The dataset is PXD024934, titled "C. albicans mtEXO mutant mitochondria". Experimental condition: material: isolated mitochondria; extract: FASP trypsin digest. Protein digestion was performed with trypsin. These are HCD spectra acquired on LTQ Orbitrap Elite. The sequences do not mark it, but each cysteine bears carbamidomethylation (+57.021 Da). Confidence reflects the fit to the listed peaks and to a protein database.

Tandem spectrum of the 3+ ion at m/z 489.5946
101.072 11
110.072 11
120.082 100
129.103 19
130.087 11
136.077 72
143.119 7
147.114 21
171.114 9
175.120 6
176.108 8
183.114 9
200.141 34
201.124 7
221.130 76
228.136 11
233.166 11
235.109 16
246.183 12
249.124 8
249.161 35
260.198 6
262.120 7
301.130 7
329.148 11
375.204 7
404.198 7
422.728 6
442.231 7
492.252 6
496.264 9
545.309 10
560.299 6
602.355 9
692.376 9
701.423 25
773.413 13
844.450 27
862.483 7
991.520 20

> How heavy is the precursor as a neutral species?
Applying (m/z − 1.00728) × 3 yields 1465.762 Da.

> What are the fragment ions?
m/z 120.082: immonium F
m/z 129.103: y1-H2O
m/z 130.087: y1-NH3
m/z 147.114: y1
m/z 200.141: int NL-CO
m/z 221.130: a2
m/z 228.136: int NL
m/z 249.124: b2
m/z 262.120: int FN
m/z 375.204: int FNL
m/z 404.198: y3
m/z 422.728: y7++
m/z 496.264: y8++
m/z 560.299: y4
m/z 773.413: y6
m/z 844.450: y7
m/z 991.520: y8

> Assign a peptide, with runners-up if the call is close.
TFNLFANVRPCK [very strong]

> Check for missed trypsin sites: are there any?
No site was missed.